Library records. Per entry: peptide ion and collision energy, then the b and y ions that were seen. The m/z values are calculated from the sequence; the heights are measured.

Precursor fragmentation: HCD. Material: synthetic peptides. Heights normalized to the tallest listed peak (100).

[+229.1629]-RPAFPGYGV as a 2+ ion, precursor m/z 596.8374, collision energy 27
118.086; 4 "y1" | 175.108; 19 "y2" | 338.171; 10 "y3" | 351.218; 15 "b4²⁺" | 386.271; 22 "b1" | 399.745; 8 "b5²⁺"
428.256; 15 "b6²⁺" | 492.245; 66 "y5" | 509.787; 100 "b7²⁺" | 538.298; 67 "b8²⁺" | 554.361; 5 "b3" | 639.314; 10 "y6"
701.430; 39 "b4" | 710.351; 7 "y7" | 807.404; 11 "y8" | 855.504; 11 "b6" | 1018.567; 8 "b7"

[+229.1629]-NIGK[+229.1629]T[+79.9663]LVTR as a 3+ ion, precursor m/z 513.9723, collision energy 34
175.119; 49 "y1" | 276.167; 22 "y2" | 344.213; 12 "b1" | 375.235; 14 "y3" | 436.292; 15 "b4²⁺" | 457.297; 10 "b2"
488.319; 38 "y4" | 513.799; 100 "y6²⁺" | 526.799; 4 "b5²⁺" | 542.310; 4 "y7²⁺" | 632.875; 12 "b7²⁺"

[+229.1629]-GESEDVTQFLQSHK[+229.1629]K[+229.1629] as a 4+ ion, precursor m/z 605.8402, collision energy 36
290.869; 2 "y3³⁺" | 319.880; 1 "y4³⁺" | 367.270; 8 "y2²⁺" | 376.276; 11 "y1" | 400.261; 4 "y6³⁺" | 416.234; 6 "b2"
435.800; 18 "y3²⁺" | 449.283; 4 "y7³⁺" | 479.316; 38 "y4²⁺" | 503.266; 7 "b3" | 525.652; 4 "y9³⁺" | 543.345; 46 "y5²⁺"
599.887; 54 "y6²⁺" | 632.309; 15 "b4" | 673.421; 56 "y7²⁺" | 737.451; 20 "y8²⁺" | 747.336; 100 "b5" | 787.975; 19 "y9²⁺"
837.509; 1 "y10²⁺" | 846.404; 32 "b6" | 870.593; 2 "y3" | 947.452; 12 "b7" | 957.625; 3 "y4" | 1075.510; 12 "b8"
1085.683; 1 "y5" | 1222.579; 3 "b9"

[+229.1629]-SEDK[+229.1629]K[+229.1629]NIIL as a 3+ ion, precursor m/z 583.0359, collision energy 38
132.102; 8 "y1" | 245.186; 4 "y2" | 317.202; 10 "b1" | 415.289; 4 "y5²⁺" | 446.245; 18 "b2" | 459.768; 10 "b4²⁺"
561.272; 96 "b3" | 593.918; 100 "y6²⁺" | 651.431; 12 "y7²⁺" | 695.419; 16 "b6²⁺" | 715.953; 20 "y8²⁺" | 751.961; 14 "b7²⁺"
829.571; 8 "y5"

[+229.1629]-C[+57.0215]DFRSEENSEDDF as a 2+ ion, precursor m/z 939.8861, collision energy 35
166.086; 9 "y1" | 281.113; 6 "y2" | 390.201; 12 "b1" | 505.228; 88 "b2" | 512.740; 12 "b6²⁺" | 577.261; 15 "b7²⁺"
634.282; 14 "b8²⁺" | 652.296; 10 "b3" | 677.798; 10 "b9²⁺" | 742.320; 23 "b10²⁺" | 799.833; 92 "b11²⁺" | 857.347; 100 "b12²⁺"
1024.472; 3 "b6" | 1153.515; 4 "b7" | 1227.476; 12 "y10" | 1267.557; 4 "b8" | 1374.544; 32 "y11" | 1489.571; 3 "y12"

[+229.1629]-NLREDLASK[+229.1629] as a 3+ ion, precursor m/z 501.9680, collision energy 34
307.203; 6 "b3²⁺" | 376.276; 6 "y1" | 429.238; 100 "b5²⁺" | 463.308; 22 "y2" | 485.780; 6 "b6²⁺" | 534.345; 17 "y3"
647.429; 22 "y4"

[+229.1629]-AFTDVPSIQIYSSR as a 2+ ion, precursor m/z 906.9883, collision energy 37
175.119; 18 "y1" | 262.151; 4 "y2" | 301.207; 40 "b1" | 349.183; 5 "y3" | 448.276; 18 "b2" | 512.246; 8 "y4"
549.323; 8 "b3" | 625.330; 5 "y5" | 664.350; 100 "b4" | 753.389; 6 "y6" | 763.419; 44 "b5" | 860.472; 2 "b6"
866.473; 3 "y7" | 947.504; 11 "b7" | 953.505; 4 "y8" | 1050.558; 42 "y9" | 1060.588; 6 "b8" | 1149.626; 47 "y10"
1188.646; 7 "b9" | 1264.653; 8 "y11" | 1301.730; 2 "b10" | 1365.701; 9 "y12" | 1512.769; 10 "y13"

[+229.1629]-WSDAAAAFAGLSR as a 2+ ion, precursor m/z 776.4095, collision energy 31
175.119; 29 "y1" | 262.151; 6 "y2" | 375.235; 2 "y3" | 416.250; 46 "b1" | 432.257; 8 "y4" | 503.282; 20 "b2"
618.308; 100 "b3" | 650.362; 6 "y6" | 689.346; 14 "b4" | 721.399; 10 "y7" | 760.383; 19 "b5" | 792.436; 13 "y8"
831.420; 15 "b6" | 863.473; 11 "y9" | 902.457; 21 "b7" | 934.510; 65 "y10" | 1049.525; 18 "b8" | 1120.562; 7 "b9"
1136.569; 30 "y12" | 1177.584; 6 "b10" | 1290.668; 2 "b11" | 1377.700; 4 "b12"

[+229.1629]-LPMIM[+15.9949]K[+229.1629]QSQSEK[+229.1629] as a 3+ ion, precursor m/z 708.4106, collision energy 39
343.254; 100 "b1" | 376.276; 51 "y1" | 440.307; 10 "b2" | 505.318; 14 "y2" | 571.348; 23 "b3" | 592.350; 22 "y3"
646.882; 5 "y7²⁺" | 684.432; 9 "b4" | 720.409; 7 "y4" | 807.441; 23 "y5" | 935.500; 13 "y6" | 1747.949; 3 "b11"